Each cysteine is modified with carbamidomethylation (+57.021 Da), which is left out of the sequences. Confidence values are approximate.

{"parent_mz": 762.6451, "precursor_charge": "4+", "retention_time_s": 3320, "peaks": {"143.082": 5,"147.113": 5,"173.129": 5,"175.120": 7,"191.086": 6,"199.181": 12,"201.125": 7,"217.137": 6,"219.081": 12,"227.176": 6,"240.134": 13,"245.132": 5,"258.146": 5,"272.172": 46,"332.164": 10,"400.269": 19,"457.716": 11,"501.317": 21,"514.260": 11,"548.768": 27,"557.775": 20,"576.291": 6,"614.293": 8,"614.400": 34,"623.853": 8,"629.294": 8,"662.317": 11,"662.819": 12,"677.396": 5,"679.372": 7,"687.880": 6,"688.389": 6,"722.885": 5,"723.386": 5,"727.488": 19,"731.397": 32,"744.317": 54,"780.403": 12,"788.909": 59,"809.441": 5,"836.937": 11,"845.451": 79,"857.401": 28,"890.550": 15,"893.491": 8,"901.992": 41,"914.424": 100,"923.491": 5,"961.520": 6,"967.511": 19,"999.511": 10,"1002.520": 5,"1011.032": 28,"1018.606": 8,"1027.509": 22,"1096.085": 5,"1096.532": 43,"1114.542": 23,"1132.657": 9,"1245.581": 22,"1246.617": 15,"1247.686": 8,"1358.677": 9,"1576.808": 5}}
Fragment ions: 175.120 y1+; 272.172 y2+; 400.269 y3+; 501.317 y4+; 614.400 y5+; 727.488 y6+; 890.550 y7+; 1018.606 y8+; 1132.657 y9+; 623.853 y10++; 687.880 y11++; 731.397 y12++; 1576.808 y13+; 788.909 y13++; 845.451 y14++; 901.992 y15++; 967.511 y16++; 1011.032 y17++; 1096.085 y19++; 514.260 b4+; 629.294 b5+; 744.317 b6+; 857.401 b7+; 914.424 b8+; 457.716 b8++; 1027.509 b9+; 1114.542 b10+; 557.775 b10++; 1245.581 b11+; 1358.677 b12+; 679.372 y11-NH3++; 722.885 y12-NH3++; 780.403 y13-NH3++; 836.937 y14-NH3++; 893.491 y15-NH3++; 1002.520 y17-NH3++; 1096.532 b10-H2O+; 548.768 b10-H2O++; 614.293 b11-H2O++; 999.511 a9+; 173.129 int(LS-CO); 191.086 int(SM-CO); 199.181 int(LI-CO); 201.125 int(LS); 217.137 int(ML-CO); 219.081 int(SM); 227.176 int(LI); 240.134 int(GLS-H2O); 245.132 int(ML); 258.146 int(GLS); 332.164 int(LSM); 723.386 y12-NH3++ 13C
Interpretation: REVEDDLGLSMLIDSQNNQYILTKPR
Certainty: very strong, 99%
Bonds covered: 22 of 25; Protein: Transmembrane and coiled-coil domain-containing protein 3 (TMCO3, Q6UWJ1); Precursor neutral mass: 3046.551 Da

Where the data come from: The sample was obtained from Homo sapiens. Protein cleavage by trypsin. The method of fragmentation was HCD.